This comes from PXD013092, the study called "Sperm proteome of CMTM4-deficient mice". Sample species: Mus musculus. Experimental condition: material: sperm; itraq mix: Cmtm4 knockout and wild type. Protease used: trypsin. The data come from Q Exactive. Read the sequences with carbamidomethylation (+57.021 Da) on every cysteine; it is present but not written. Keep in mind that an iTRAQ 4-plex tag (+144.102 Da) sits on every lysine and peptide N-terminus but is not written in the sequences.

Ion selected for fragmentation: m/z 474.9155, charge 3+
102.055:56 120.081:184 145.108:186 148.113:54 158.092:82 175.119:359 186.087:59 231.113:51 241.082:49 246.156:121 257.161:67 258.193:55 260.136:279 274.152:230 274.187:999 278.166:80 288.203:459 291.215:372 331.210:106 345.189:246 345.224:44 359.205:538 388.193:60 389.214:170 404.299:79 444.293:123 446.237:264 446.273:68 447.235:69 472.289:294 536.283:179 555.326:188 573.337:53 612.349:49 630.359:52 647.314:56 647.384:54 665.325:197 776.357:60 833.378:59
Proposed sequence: DVLTGQEFDVR, 0.99
Mods: only the fixed ones
Error: -1.8 ppm
Share of listed intensity explained: 66%
Source protein: Glycerol-3-phosphate dehydrogenase, mitochondrial (Gpd2, Q64521)
Protein positions: 272-282
Protein's organism: Mus musculus
Ions assigned: 102.055 imm E; 120.081 imm F; 145.108 tag ion; 158.092 y1-NH3; 175.119 y1; 186.087 GQ internal; 257.161 y2-NH3; 260.136 b1; 274.187 y2; 331.210 a2; 359.205 b2; 388.193 y6-H2O++; 389.214 y3; 444.293 a3; 472.289 b3; 536.283 y4; 555.326 b4-H2O; 573.337 b4; 612.349 b5-H2O; 630.359 b5; 647.314 y5-H2O; 665.325 y5; 776.357 y6-NH3; 833.378 y7-NH3